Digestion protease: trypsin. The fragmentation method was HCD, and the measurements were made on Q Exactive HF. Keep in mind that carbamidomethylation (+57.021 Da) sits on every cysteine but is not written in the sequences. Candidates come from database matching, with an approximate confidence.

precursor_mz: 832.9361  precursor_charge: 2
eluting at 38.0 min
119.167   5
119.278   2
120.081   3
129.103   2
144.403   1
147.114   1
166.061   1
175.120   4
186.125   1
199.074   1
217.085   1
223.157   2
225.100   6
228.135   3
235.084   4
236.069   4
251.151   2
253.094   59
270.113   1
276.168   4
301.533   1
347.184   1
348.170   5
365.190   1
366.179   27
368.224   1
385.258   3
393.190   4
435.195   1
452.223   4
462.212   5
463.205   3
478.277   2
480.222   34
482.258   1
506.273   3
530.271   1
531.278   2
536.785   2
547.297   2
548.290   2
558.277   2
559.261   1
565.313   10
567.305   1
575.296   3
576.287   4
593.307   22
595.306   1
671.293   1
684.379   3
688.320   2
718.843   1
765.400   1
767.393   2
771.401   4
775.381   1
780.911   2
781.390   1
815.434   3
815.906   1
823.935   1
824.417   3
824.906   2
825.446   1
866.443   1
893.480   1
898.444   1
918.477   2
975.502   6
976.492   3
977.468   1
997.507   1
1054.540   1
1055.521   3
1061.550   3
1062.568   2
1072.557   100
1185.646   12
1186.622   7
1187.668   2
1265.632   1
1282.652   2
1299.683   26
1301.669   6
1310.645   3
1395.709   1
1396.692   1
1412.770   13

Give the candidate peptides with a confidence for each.
#1 DHINLPGFSGQNPLR (very strong, 99%)

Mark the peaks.
imm(F): 120.081
y(1): 175.120
int(HI-CO): 223.157
a(2): 225.100
int(IN): 228.135
b(2)-H2O: 235.084
int(HI): 251.151
b(2): 253.094
b(3)-H2O: 348.170
b(7)-H2O 2+: 365.190
b(3): 366.179
y(3): 385.258
b(4)-H2O: 462.212
int(HINL): 478.277
b(4): 480.222
y(10) 2+: 536.785
a(5): 565.313
b(5)-H2O: 575.296
b(5)-NH3: 576.287
b(5): 593.307
y(6): 684.379
p-H2O 2+: 823.935
p-NH3 2+: 824.417
y(8): 918.477
y(9): 975.502
y(10)-H2O: 1054.540
y(10)-NH3: 1055.521
y(10): 1072.557
y(11): 1185.646
y(12)-NH3: 1282.652
y(12): 1299.683
y(13): 1412.770

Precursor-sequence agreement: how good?
The calculated m/z is 832.9288, so the error is +8.8 ppm.

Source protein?
Purine nucleoside phosphorylase (PNP, P00491), residues 134 to 148.

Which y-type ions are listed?
y1, y3, y6, y8, y9, y10, y11, y12 and y13.

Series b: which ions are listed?
b2, b3, b4 and b5.